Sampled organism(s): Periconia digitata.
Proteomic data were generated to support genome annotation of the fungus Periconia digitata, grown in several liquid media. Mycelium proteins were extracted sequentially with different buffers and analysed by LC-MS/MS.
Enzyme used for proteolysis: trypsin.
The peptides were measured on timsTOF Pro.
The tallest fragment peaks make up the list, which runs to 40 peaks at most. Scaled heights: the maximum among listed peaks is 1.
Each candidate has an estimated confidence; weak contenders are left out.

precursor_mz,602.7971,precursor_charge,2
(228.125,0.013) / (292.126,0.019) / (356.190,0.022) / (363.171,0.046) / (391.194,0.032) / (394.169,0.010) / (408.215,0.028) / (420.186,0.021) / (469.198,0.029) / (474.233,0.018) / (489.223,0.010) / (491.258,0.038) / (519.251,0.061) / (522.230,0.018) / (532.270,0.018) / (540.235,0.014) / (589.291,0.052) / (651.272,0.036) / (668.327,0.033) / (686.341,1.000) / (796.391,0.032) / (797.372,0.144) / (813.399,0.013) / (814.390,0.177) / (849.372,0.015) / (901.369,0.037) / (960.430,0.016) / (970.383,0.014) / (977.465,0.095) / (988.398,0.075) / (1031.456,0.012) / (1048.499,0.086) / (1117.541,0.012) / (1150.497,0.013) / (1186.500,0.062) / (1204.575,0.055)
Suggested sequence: GVAYQPGGAADAK
Confidence: 0.99
Calculated mass: 1203.5884 Da
Error: -7.3 ppm
Explained intensity: 78%
Cleavages seen: 6 of 12
Protein's organism: Periconia digitata
What each peak is: 532.27 -> y6, 589.29 -> y7, 686.34 -> y8, 814.39 -> y9, 977.47 -> y10, 1048.50 -> y11, 391.19 -> b4, 519.25 -> b5, 668.33 -> y8-H2O, 796.39 -> y9-H2O, 797.37 -> y9-NH3, 960.43 -> y10-NH3, 1031.46 -> y11-NH3, 491.26 -> a5, 292.13 -> int(YQ), 469.20 -> int(PGGAAD)